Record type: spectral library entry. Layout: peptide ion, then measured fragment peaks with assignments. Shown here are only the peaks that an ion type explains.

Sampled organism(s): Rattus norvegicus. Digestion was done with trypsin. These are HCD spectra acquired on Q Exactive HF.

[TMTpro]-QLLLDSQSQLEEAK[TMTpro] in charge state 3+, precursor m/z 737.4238
1102.642(2.8) "b7" / 974.585(7.3) "b6" / 956.573(3.5) "b6-H2O" / 893.527(6.0) "y5" / 887.553(26.0) "b5" / 780.443(18.1) "y4" / 772.526(25.0) "b4" / 762.433(5.6) "y4-H2O"
659.442(69.5) "b3" / 651.400(18.2) "y3" / 631.447(5.8) "a3" / 546.357(68.0) "b2" / 522.358(34.3) "y2" / 518.363(6.9) "a2" / 451.320(100.0) "y1" / 433.273(41.7) "b1"
405.278(4.8) "a1" / 342.203(3.6) "int(LLD)" / 329.182(3.2) "int(SQL)" / 316.150(2.7) "int(LDS)" / 305.214(20.2) "whole tag" / 298.140(4.6) "int(LDS-H2O)"
How sure: 99%

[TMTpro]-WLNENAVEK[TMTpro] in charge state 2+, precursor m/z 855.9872
1260.651(5.8) "b8" / 1243.625(1.8) "b8-NH3" / 1220.680(6.9) "y8" / 1131.610(11.5) "b7" / 1114.585(2.0) "b7-NH3" / 1107.596(7.4) "y7" / 1103.612(3.1) "a7" / 1032.543(28.7) "b6"
1015.516(1.9) "b6-NH3" / 1004.549(7.1) "a6" / 993.552(4.3) "y6" / 975.543(3.3) "y6-H2O" / 961.506(28.5) "b5" / 944.477(3.1) "b5-NH3" / 933.512(6.1) "a5" / 864.512(13.4) "y5"
847.462(20.9) "b4" / 819.469(7.6) "a4" / 750.468(14.2) "y4" / 718.421(26.0) "b3" / 690.425(4.8) "a3" / 679.431(21.4) "y3" / 604.378(34.3) "b2" / 580.362(40.0) "y2"
576.383(7.6) "a2" / 562.352(8.6) "y2-H2O" / 491.293(100.0) "b1" / 463.298(67.3) "a1" / 451.320(58.8) "y1" / 429.173(7.7) "int(NENA)" / 358.135(4.9) "int(NEN)" / 357.177(4.0) "int(LNE)"
315.129(2.8) "int(ENA)" / 305.214(67.3) "whole tag" / 297.119(2.3) "int(ENA-H2O)" / 285.155(2.5) "int(NAV)" / 244.093(6.8) "int(NE)" / 228.134(3.7) "int(LN)" / 226.082(1.9) "int(NE-H2O)" / 186.087(2.1) "int(NA)"
159.092(7.9) "imm. W" / 158.093(2.2) "int(NA-CO)"
How sure: 99%

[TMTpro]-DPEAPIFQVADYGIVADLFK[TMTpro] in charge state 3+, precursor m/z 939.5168
1202.636(7.0) "b8" / 1074.580(10.9) "b7" / 996.605(10.5) "y6" / 927.510(39.8) "b6" / 899.515(7.5) "a6" / 897.536(13.1) "y5" / 826.499(12.8) "y4" / 814.422(4.1) "b5"
717.374(100.0) "b4" / 711.472(15.1) "y3" / 699.362(3.7) "b4-H2O" / 689.378(5.1) "a4" / 646.337(24.6) "b3" / 598.388(32.7) "y2" / 486.271(18.7) "int(PIFQ)" / 451.320(71.5) "y1"
420.241(42.9) "b1" / 414.198(3.3) "int(QVAD)" / 407.156(3.8) "int(ADYG)" / 375.203(4.9) "int(FQV)" / 358.212(7.0) "int(PIF)" / 336.119(4.6) "int(DYG)" / 334.176(2.9) "int(YGI)" / 305.214(18.4) "whole tag"
286.139(8.3) "int(VAD)" / 279.098(2.8) "int(DY)" / 276.134(23.2) "int(FQ)" / 251.103(3.3) "int(DY-CO)" / 228.134(6.0) "int(QV)" / 211.144(15.9) "int(PI)" / 200.139(4.9) "int(QV-CO)" / 183.149(16.5) "int(PI-CO)"
171.113(5.3) "int(VA)" / 143.118(4.6) "int(VA-CO)" / 136.076(21.6) "imm. Y" / 120.081(43.5) "imm. F"
How sure: 99%